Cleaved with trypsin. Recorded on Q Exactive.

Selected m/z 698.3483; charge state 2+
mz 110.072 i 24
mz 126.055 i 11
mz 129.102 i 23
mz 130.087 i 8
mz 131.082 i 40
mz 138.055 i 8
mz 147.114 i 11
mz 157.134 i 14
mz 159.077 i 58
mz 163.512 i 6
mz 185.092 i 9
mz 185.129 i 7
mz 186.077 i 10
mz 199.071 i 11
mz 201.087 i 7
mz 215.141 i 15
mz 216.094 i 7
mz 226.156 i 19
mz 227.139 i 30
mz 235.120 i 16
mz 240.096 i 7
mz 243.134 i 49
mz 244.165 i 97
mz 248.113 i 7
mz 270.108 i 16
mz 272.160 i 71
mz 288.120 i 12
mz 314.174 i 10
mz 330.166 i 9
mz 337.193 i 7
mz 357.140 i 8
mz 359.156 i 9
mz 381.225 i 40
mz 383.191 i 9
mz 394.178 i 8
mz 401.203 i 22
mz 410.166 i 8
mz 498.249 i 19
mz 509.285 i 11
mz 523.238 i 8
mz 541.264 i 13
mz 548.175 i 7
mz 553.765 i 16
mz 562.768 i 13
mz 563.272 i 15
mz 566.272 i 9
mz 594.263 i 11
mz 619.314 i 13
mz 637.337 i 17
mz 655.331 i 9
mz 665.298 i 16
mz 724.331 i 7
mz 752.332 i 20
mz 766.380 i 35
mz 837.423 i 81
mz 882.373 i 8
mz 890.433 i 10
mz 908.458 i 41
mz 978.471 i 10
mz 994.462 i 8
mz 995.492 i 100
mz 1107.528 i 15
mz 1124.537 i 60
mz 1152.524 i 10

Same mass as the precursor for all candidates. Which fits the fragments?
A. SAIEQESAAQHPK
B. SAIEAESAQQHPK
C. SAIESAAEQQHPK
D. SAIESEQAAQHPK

Answer: C (SAIESAAEQQHPK). b and y ions that find a matching peak: 13 for A, 14 for B, 17 for C and 14 for D.

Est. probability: 99%
Peak identities: imm(H) = 110.072; y(1)-H2O = 129.102; y(1)-NH3 = 130.087; a(2) = 131.082; y(1) = 147.114; internal AI-CO = 157.134; b(2) = 159.077; internal AI = 185.129; internal AE = 201.087; internal IE-CO = 215.141; y(2)-H2O = 226.156; y(2)-NH3 = 227.139; internal HP = 235.120; internal IE = 243.134; y(2) = 244.165; internal ESA-H2O = 270.108; b(3) = 272.160; internal ESA = 288.120; internal AIE = 314.174; internal IES = 330.166; internal ESAA = 359.156; y(3) = 381.225; b(4)-H2O = 383.191; b(4) = 401.203; y(9) 2+ = 498.249; y(4) = 509.285; b(6)-H2O = 541.264; y(10)-H2O 2+ = 553.765; y(10) 2+ = 562.768; y(10) 2+ M+1 = 563.272; y(11) 2+ = 619.314; y(5) = 637.337; y(6) = 766.380; y(7) = 837.423; y(8) = 908.458; y(9)-NH3 = 978.471; y(9) = 995.492; y(10) = 1124.537; b(11) = 1152.524